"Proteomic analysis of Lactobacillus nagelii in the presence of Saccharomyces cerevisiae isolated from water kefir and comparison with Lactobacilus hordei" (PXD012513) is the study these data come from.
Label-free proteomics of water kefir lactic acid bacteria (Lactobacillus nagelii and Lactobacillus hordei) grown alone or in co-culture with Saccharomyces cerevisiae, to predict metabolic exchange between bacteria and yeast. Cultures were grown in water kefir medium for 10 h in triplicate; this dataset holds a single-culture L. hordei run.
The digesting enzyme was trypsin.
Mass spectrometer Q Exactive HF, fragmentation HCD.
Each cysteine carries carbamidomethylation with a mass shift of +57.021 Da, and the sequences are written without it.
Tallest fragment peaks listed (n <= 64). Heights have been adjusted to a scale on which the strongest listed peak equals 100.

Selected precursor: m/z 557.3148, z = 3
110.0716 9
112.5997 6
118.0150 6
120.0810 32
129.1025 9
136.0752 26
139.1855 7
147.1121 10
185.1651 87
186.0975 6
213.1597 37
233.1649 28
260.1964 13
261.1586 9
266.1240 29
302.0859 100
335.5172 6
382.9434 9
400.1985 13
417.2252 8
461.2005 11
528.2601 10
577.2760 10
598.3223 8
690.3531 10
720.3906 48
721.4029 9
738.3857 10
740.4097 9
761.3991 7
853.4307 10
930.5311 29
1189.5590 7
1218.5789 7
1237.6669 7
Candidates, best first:
- IVYVHQPLPFTDIK | 90%
Molecular formula: C81H124N18O20 | Monoisotopic mass: 1668.9239 Da | Error: -0.8 ppm | Matched intensity: 58% | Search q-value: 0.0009 | Protein match: Glycosyl transferase family 1 domain-containing protein (BSQ49_04355, A0A3S6QND9) | Protein positions: 104-117 | Stretches of unproven order: I1-V2, Y3-V4, H5-Q6, P7-L8, P9-D12
Interpreted peaks: y1 at 147.1121; y2 at 260.1964; y6 at 720.3906; y8 at 930.5311; y10++ at 598.3223; b2 at 213.1597; b6 at 740.4097; y1-H2O at 129.1025; a2 at 185.1651; int HQ at 266.1240; int YVH at 400.1985; int PFTD at 461.2005; imm H at 110.0716; imm F at 120.0810; imm Y at 136.0752